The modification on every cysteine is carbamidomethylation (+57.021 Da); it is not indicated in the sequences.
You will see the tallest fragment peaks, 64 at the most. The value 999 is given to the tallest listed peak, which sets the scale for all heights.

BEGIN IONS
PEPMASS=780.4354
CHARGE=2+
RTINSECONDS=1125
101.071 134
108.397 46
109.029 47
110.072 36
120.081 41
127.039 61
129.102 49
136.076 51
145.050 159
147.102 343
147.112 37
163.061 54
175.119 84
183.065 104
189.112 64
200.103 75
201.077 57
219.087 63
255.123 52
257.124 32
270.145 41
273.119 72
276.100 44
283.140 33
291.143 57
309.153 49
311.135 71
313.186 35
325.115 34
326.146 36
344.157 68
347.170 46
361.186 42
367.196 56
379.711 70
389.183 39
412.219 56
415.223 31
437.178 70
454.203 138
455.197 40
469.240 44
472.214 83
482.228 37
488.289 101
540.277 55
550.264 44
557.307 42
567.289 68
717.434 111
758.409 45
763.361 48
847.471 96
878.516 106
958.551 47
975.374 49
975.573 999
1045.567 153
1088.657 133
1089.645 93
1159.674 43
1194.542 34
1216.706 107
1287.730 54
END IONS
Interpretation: GSQAGALPPPRPAAAAK
Reliability: highly likely, 90%
Modifications: none
Formula: C68H114N22O20
Error: -1.1 ppm
Share of listed intensity explained: 46%
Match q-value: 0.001
Protein: Uncharacterized protein (CHLRE_05g241900v5, A0A2K3DSJ4)
Position in protein: 319-335
Species: Chlamydomonas reinhardtii
Fragment matches:
ion	m/z
y1	147.112
y9	878.516
y10	975.573
y10++	488.289
y11	1088.657
y12	1159.674
y13	1216.706
y14	1287.730
b3	273.119
b4	344.157
b6	472.214
y1-H2O	129.102
y10-NH3	958.551
b4-H2O	326.146
b6-H2O	454.203
b7-H2O	567.289
int QA	200.103
int QAG	257.124
int AGAL	313.186
imm(Q)	101.071

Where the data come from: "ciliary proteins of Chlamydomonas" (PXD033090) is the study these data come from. Biological source: Chlamydomonas reinhardtii. The sample: strain: 21gr (CC-1690, mt+); genotype: wild type; material: cilia. The protein sample was treated with trypsin for digestion. Instrument: Q Exactive HF, HCD.